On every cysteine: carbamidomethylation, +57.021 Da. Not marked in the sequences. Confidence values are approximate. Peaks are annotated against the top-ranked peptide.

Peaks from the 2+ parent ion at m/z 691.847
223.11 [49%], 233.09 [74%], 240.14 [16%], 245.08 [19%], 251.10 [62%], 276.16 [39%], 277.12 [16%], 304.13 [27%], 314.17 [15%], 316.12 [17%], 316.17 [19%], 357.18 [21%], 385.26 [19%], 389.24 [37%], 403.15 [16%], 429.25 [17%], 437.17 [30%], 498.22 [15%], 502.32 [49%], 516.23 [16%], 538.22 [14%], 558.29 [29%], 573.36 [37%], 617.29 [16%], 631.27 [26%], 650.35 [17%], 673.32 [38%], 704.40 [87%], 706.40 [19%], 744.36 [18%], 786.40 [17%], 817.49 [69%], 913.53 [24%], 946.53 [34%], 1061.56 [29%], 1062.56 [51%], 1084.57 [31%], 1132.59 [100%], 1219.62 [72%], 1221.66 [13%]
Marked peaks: y2 +EK 276.16; y3 +L 389.24; y4 +L 502.32; y5 +A 573.36; y6 +M 704.40; y7 +I 817.49; y8 +E 946.53; y9 +D 1061.56; y10 +A 1132.59; y11 +S 1219.62; b2 +YS 251.10; b4 +AD 437.17; y10-NH3++ 558.29; b2-H2O 233.09; b3-H2O 304.13; a2 223.11; internal DE 245.08; internal ADE 316.12; internal IMA 316.17; internal SADE 403.15
Best candidate: YSADEIMALLEK (99%)
Elemental formula: C61H99N13O21S | Measured neutral mass: 1381.679 Da | Residues whose order the peaks leave open: E11-K12

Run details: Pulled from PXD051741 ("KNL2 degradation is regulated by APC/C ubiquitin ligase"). The origin of the sample is Arabidopsis thaliana. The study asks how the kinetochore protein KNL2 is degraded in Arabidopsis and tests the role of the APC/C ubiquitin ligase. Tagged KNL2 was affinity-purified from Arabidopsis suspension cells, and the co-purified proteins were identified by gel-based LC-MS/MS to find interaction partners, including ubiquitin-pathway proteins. Conditions of this sample: extract: IgG bead affinity purification, in-gel tryptic digest. Peptides were generated by digestion with trypsin. The mass spectrometer used for acquisition was maXis.